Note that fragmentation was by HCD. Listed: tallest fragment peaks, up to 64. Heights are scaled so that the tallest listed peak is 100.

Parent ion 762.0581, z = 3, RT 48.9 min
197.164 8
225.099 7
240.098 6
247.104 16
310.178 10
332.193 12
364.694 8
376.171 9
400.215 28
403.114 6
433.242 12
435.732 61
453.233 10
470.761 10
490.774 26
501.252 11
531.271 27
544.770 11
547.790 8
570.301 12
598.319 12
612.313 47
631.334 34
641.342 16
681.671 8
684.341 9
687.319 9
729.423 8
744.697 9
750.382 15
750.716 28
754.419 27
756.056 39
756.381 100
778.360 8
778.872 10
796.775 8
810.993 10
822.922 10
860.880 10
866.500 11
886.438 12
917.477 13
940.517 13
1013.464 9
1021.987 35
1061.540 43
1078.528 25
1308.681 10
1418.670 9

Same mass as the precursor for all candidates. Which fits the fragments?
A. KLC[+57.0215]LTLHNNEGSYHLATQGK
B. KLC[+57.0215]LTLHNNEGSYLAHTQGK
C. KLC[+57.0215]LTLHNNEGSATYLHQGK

B; KLC[+57.0215]LTLHNNEGSYLAHTQGK. Per candidate, the matched b and y ions number 16 for A, 18 for B and 14 for C.

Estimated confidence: 99%
What each peak is: 756.381 (prec-NH3+++); 612.313 (b(10)++); 1061.540 (y(10)+); 756.056 (prec-H2O+++); 1021.987 (y(18)++); 531.271 (y(10)++); 754.419 (y(7)+); 490.774 (b(8)++); 1078.528 (y(19)++); 641.342 (y(6)+); 917.477 (y(8)+); 570.301 (y(5)+); 433.242 (y(4)+); 332.193 (y(3)+); 866.500 (b(7)+); 684.341 (b(12)++); 1013.464 (y(18)-NH3++); 1418.670 (y(13)+); 547.790 (b(9)++); 778.360 (y(14)++); 729.423 (b(6)+)